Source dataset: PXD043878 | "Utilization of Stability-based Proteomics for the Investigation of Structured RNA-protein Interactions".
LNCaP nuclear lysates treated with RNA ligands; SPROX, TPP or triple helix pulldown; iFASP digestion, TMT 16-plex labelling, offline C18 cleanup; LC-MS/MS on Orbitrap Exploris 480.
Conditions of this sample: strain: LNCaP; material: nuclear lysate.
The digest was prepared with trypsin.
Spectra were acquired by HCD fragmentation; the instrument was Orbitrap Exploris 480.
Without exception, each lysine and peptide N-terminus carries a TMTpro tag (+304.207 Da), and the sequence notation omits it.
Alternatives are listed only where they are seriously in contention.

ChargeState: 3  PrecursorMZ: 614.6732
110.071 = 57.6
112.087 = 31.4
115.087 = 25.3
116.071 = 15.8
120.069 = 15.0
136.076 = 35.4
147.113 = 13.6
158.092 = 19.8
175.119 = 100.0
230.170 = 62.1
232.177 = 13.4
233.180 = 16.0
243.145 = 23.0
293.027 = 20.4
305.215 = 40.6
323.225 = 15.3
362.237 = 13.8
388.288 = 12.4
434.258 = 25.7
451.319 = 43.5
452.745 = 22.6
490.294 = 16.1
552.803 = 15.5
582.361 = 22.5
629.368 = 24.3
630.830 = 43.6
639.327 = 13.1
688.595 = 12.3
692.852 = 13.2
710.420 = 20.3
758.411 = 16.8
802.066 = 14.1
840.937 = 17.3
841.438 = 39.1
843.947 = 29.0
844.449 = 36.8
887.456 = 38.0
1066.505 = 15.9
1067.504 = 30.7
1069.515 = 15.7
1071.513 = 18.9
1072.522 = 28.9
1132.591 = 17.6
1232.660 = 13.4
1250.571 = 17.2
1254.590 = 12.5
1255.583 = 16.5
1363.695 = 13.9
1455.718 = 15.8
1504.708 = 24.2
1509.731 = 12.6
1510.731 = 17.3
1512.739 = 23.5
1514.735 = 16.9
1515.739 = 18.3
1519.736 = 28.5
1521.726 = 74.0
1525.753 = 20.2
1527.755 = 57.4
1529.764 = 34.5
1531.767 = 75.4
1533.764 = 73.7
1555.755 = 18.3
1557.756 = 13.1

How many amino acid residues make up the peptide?
The peptide is 10 residues long.

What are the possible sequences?
GQREEVEQMK [confident]

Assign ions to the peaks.
112.087 imm R-NH3, 305.215 intact tag, 362.237 b1, 451.319 y1, 452.745 b5²⁺, 490.294 b2, 582.361 y2, 629.368 b3-NH3, 630.830 b8²⁺, 710.420 y3, 758.411 b4-NH3, 887.456 b5-NH3, 1132.591 b7

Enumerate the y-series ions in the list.
y1, y2 and y3.